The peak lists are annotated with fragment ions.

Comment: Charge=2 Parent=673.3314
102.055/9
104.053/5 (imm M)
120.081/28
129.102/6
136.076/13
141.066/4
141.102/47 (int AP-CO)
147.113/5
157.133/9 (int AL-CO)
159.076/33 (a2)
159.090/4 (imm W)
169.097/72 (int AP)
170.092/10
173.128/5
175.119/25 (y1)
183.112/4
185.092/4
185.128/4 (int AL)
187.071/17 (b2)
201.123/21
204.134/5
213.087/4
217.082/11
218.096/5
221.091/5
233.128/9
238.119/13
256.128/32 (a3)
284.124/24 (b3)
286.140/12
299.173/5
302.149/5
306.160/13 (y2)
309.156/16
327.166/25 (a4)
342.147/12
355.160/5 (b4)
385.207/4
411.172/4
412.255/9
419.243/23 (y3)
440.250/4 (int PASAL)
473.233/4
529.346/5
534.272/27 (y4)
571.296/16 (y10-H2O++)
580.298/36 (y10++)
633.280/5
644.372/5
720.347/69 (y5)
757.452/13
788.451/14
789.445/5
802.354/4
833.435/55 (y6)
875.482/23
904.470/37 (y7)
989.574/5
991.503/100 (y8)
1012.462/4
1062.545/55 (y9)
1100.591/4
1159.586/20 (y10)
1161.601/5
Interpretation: DAPASALWDIMR - 99%
Modifications: none
Chemical formula: C59H92N16O18S
Mass error: -1.0 ppm
Matched intensity: 70%
Backbone bonds with an ion: 10 of 11
Neutral mass: 1344.648 Da
Order taken from the database: D1-A2

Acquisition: The specimen is from Homo sapiens. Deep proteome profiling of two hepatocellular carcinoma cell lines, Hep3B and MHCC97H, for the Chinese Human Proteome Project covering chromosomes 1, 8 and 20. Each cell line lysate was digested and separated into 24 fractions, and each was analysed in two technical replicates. Spectra were acquired by HCD fragmentation.